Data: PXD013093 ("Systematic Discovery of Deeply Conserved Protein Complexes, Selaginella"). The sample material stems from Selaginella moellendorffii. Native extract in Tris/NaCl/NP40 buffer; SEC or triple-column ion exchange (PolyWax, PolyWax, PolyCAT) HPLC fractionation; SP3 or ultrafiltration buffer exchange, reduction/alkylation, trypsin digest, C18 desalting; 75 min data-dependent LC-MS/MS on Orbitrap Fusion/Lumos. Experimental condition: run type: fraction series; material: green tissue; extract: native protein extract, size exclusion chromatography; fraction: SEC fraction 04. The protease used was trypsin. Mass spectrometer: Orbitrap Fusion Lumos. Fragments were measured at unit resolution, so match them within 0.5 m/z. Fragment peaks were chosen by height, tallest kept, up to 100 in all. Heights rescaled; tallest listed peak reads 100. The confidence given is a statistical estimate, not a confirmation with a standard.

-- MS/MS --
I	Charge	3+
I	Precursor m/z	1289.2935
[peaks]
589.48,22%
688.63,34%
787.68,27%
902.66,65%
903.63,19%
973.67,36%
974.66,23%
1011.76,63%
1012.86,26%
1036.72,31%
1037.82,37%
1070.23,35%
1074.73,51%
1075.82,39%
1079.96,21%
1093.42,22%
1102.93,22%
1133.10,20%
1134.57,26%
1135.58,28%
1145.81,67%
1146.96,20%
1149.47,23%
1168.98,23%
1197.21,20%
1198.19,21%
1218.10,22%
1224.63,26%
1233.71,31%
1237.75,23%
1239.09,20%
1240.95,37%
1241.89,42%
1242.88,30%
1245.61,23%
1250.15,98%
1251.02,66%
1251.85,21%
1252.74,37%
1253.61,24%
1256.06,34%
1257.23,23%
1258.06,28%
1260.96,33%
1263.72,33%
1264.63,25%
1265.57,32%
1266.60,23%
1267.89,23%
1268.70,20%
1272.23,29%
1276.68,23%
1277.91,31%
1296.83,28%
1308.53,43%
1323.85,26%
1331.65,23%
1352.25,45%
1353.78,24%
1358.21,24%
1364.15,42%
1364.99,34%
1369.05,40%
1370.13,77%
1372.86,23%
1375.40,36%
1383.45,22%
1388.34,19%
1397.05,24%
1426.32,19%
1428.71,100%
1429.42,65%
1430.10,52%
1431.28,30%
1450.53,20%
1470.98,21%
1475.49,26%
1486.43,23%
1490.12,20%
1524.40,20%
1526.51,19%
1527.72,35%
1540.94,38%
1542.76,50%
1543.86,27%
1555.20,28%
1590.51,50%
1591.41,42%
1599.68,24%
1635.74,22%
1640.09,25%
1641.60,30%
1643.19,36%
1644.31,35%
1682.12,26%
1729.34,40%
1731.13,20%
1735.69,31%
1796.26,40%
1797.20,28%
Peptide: IGQVALGGSGGNPFLGQQLSQQSDYSMATADVVDAEVR [fairly high, 90%]
Mods: none
Theoretical neutral mass: 3864.8588 Da
Precursor mass error: -0.0 ppm
Matched intensity: 22%
Bond coverage: 13 of 37
From protein: AAA+ ATPase domain-containing protein (SELMODRAFT_139726, D8QR57)
Location: 538-575
Organism: Selaginella moellendorffii
Order not shown by the fragments: I1-L6, G7-N12, P13-L15, G16-Q18, S20-S26, D34-R38
Peaks accounted for: y11 = 1145.81; y8 = 902.66; b12 = 1011.76; y10 = 1074.73; b15 = 1369.05; y10 isotope = 1075.82; y32++ = 1643.19; y9 = 973.67; y6 = 688.63; y19++ = 1036.72; y7 = 787.68; b12 isotope = 1012.86; b18 = 1682.12; b28++ = 1397.05; y9 isotope = 974.66; y12 = 1276.68; b14-H2O = 1237.75; y5 = 589.48; y20++ = 1093.42; y11 isotope = 1146.96; y8 isotope = 903.63